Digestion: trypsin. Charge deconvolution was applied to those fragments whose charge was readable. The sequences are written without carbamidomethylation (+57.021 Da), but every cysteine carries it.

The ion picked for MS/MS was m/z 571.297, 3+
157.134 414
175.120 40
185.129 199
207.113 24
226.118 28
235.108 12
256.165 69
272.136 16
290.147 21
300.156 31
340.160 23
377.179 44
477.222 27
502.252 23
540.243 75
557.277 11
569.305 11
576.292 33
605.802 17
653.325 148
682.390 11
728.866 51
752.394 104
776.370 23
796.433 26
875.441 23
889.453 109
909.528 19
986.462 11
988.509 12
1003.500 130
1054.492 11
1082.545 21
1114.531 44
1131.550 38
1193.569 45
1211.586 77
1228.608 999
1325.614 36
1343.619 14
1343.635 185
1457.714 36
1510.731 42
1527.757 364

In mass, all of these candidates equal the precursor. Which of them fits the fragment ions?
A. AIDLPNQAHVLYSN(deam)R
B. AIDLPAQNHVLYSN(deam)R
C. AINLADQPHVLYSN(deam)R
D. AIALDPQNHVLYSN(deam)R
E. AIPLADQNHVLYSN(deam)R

AIALDPQNHVLYSN(deam)R, listed as D.

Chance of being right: 0.99
Explained peaks: 175.120 is y1, 290.147 is y2, 377.179 is y3, 540.243 is y4, 653.325 is y5, 752.394 is y6, 889.453 is y7, 1003.500 is y8, 502.252 is y8++, 1131.550 is y9, 1228.608 is y10, 1343.635 is y11, 728.866 is y12++, 1527.757 is y13, 185.129 is b2, 256.165 is b3, 272.136 is y2-H2O, 986.462 is y8-NH3, 1114.531 is y9-NH3, 557.277 is y9-H2O++, 1211.586 is y10-NH3, 605.802 is y10-H2O++, 1325.614 is y11-H2O, 1510.731 is y13-NH3, 157.134 is a2, 226.118 is internal PQ, 300.156 is internal ALD, 340.160 is internal PQN, 477.222 is internal PQNH, 576.292 is internal PQNHV